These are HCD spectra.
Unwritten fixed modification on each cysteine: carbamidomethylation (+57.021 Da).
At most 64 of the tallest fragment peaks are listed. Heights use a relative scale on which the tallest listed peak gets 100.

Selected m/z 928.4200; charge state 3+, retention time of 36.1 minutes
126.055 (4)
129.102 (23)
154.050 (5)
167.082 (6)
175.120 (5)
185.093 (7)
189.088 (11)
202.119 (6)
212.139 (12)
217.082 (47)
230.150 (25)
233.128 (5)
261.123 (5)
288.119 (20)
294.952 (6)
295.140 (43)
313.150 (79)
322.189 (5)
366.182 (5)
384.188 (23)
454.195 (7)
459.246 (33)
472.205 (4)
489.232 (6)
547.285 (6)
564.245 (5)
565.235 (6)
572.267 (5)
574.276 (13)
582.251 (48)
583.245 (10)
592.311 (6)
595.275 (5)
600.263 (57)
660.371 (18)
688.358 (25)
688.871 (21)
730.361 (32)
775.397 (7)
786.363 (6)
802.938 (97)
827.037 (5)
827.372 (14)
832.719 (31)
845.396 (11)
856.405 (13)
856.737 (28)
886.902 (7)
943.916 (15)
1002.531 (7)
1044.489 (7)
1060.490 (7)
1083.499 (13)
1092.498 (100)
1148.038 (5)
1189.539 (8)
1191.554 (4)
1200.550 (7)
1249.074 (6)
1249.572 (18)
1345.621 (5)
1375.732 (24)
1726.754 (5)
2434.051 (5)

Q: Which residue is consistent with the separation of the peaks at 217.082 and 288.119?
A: The difference is 71.037, which corresponds to alanine (A), residue mass 71.037.

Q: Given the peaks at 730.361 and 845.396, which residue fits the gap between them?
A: Taking the difference yields 115.035, in agreement with aspartate (D), residue mass 115.027.

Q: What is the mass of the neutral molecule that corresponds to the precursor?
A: Mass (neutral) 2782.238 Da, computed as (m/z − 1.00728) × 3.

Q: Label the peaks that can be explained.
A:
- y1 +R, 175.120
- y2 +F, 322.189
- y3 +H, 459.246
- y4 +D, 574.276
- y6 +GV, 730.361
- y7 +D, 845.396
- y9 +SQ, 1060.490
- y10 +E, 1189.539
- y10++, 595.275
- y12 +GV, 1345.621
- y14++ +PE, 786.363
- y17++ +GGS, 886.902
- y18++ +N, 943.916
- y21++ +PSL, 1092.498
- y24+++ +PSQ, 832.719
- y25+++ +A, 856.405
- b2 +SE, 217.082
- b3 +A, 288.119
- b5 +PS, 472.205
- b6 +Q, 600.263
- y7-H2O, 827.372
- y21-H2O++, 1083.499
- y22-NH3++, 1148.038
- y23-NH3++, 1191.554
- b5-H2O, 454.195
- b6-H2O, 582.251
- b6-NH3, 583.245
- a2, 189.088
- a6, 572.267
- int. PS-H2O, 167.082
- int. PS, 185.093
- int. PSQ-H2O, 295.140
- int. PSQ, 313.150
- int. APSQ, 384.188
- y25+++ isotope, 856.737

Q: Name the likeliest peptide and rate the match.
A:
1. SEAPSQPSLNGGSPEGVESQDGVDHFR, 0.99